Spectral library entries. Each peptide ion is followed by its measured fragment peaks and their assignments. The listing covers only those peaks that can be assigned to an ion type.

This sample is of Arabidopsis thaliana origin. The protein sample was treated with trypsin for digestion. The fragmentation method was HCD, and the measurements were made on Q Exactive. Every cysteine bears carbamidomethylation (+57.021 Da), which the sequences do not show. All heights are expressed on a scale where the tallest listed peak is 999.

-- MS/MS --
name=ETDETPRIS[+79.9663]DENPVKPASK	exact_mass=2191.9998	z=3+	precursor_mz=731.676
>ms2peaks
169.0970 ... 57 "int. PA"
203.1026 ... 177 "a2"
213.0873 ... 154 "b2-H2O"
231.0976 ... 167 "b2"
234.1452 ... 69 "y2"
245.0767 ... 114 "int. DE"
328.1140 ... 134 "b3-H2O"
346.1248 ... 85 "b3"
363.7292 ... 314 "y7²⁺"
384.2242 ... 61 "y4-H2O"
402.2348 ... 466 "y4"
412.2376 ... 51 "y8-NH3²⁺"
420.7503 ... 149 "y8²⁺"
457.1569 ... 105 "b4-H2O"
476.2708 ... 51 "y9-H2O²⁺"
485.2720 ... 125 "y9²⁺"
530.3298 ... 184 "y5"
558.2054 ... 121 "b5-H2O"
629.3995 ... 58 "y6"
699.0156 ... 891 "parent-H3PO4³⁺"
725.6709 ... 999 "parent-H2O³⁺"
726.4504 ... 353 "y7"
760.4161 ... 216 "y14-H3PO4²⁺"
800.8913 ... 64 "y14-NH3²⁺"
809.4037 ... 242 "y14²⁺"
810.9461 ... 106 "y15-H3PO4²⁺"
859.9297 ... 113 "y15²⁺"
875.4633 ... 65 "y16-H3PO4²⁺"
875.9605 ... 91 "y16-H3PO4²⁺ iso1"
924.4532 ... 133 "y16²⁺"
932.9739 ... 254 "y17-H3PO4²⁺"
981.9619 ... 167 "y17²⁺"
983.4894 ... 56 "y18-H3PO4²⁺"
1449.5504 ... 60 "b12-H2O"
Reliability: 0.98